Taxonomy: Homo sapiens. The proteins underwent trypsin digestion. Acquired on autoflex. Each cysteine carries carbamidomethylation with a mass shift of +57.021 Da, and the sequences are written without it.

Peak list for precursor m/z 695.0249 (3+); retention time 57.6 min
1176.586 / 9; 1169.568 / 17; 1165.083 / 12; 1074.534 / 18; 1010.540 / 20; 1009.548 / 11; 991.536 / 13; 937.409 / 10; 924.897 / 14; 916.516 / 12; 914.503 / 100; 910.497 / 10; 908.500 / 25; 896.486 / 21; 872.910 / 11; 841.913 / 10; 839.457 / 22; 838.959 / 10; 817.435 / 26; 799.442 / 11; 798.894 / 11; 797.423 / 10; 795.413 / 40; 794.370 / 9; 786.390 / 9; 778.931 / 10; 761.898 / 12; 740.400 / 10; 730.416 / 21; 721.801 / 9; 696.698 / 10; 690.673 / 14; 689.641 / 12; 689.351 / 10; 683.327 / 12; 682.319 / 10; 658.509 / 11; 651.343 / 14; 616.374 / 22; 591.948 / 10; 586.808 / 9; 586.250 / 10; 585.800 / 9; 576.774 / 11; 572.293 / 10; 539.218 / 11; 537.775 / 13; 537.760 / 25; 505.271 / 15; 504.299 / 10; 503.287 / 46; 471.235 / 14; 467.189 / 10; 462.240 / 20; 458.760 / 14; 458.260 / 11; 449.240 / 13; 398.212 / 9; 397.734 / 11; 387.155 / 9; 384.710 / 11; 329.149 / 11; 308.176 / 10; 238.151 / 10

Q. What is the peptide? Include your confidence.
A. NPHLGYILTCPSNLGTGLR
P(correct): 0.99
Runners-up: nothing close

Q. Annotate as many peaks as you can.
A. 503.287 [y5+], 616.374 [y6+], 730.416 [y7+], 914.503 [y9+], 1074.534 [y10+], 537.775 [y10++], 462.240 [b4+], 682.319 [b6+], 795.413 [b7+], 398.212 [b7++], 908.500 [b8+], 1009.548 [b9+], 505.271 [b9++], 1169.568 [b10+], 799.442 [y8-H2O+], 896.486 [y9-H2O+], 449.240 [y9-NH3++], 991.536 [b9-H2O+], 576.774 [b10-NH3++], 689.351 [precursor-NH3+++], 471.235 [HLGY internal]

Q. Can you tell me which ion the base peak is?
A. Identity of m/z 914.503: y9+ - the last 9 residues (PSNLGTGLR), charge 1+.

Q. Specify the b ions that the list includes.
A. b4, b6, b7, b8, b9 and b10.